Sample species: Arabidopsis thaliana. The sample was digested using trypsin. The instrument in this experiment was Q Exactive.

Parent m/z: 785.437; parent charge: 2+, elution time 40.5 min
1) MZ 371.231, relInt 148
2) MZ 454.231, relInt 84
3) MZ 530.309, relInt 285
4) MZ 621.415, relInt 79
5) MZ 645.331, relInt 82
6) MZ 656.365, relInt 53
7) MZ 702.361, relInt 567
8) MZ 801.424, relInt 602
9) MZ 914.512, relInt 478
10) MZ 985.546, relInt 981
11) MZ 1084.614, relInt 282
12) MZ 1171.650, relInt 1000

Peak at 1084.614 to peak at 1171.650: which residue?
The residue matching the gap of 87.036 is serine (S), residue mass 87.032.

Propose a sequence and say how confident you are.
  LDGISVALVGDLANGR - 99%

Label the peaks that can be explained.
y5 530.31
y6 645.33
y7 702.36
y8 801.42
y9 914.51
y10 985.55
y11 1084.61
y12 1171.65
b7 656.37
int(ISVA) 371.23